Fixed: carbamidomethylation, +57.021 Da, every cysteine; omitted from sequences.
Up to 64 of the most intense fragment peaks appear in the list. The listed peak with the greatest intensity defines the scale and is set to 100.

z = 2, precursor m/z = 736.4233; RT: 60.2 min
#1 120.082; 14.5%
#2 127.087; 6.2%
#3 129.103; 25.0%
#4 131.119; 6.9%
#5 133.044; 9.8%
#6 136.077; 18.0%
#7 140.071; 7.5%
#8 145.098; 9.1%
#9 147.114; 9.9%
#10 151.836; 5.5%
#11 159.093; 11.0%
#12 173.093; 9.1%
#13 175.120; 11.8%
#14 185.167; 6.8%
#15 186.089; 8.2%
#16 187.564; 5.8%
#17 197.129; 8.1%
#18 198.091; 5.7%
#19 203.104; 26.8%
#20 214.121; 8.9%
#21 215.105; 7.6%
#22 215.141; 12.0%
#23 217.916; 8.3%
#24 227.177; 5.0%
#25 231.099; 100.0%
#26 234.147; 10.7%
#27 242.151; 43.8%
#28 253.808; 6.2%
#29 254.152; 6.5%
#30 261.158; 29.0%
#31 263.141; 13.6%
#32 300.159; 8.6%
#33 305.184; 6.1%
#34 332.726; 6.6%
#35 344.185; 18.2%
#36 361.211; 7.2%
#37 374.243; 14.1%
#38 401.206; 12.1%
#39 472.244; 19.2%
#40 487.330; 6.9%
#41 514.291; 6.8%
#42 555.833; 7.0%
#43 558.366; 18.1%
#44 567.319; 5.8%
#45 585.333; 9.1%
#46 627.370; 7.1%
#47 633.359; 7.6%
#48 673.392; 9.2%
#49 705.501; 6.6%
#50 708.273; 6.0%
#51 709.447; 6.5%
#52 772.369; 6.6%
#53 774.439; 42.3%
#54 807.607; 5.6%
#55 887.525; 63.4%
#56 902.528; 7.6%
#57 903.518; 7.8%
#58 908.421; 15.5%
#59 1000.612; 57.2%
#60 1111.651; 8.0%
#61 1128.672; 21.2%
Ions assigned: 147.114 y1 +K | 261.158 y2 +N | 374.243 y3 +L | 487.330 y4 +L | 558.366 y5 +A | 673.392 y6 +D | 774.439 y7 +T | 887.525 y8 +L | 1000.612 y9 +I | 1128.672 y10 +Q | 231.099 b2 +TE | 344.185 b3 +I | 472.244 b4 +Q | 585.333 b5 +I | 129.103 y1-18 | 1111.651 y10-17 | 555.833 y10-18^2 | 567.319 b5-18 | 203.104 a2 | 197.129 internal LT-18 | 215.141 internal LT | 227.177 internal IL | 242.151 internal IQ | 300.159 internal DAL | 401.206 internal LTDA
Proposed peptide: TEIQILTDALLNK
Confidence: 0.99
Could also be: n/a
Elemental formula: C65H114N16O22 | Calculated mass: 1470.8294 Da | Error: +1.8 ppm | Matched intensity: 66% | Bond coverage: 11 of 12 | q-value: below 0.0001 | From protein: Ribosome-binding protein 1-like isoform X1 (LOC113504836, A0A7E5WSG9) | Location: 339-351 | Taxon: Trichoplusia ni | Order not fixed by the main ion series: T1-E2

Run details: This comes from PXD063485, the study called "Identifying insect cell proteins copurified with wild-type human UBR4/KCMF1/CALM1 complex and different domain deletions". The sample under study is from Trichoplusia ni. Conditions of this sample: strain: High Five cells; material: purified recombinant human UBR4/KCMF1/CALM1 complex with copurified insect proteins; extract: HisTrap affinity and size-exclusion purification. Digestion protease: trypsin. MS/MS on Orbitrap Exploris 480, fragmentation by HCD.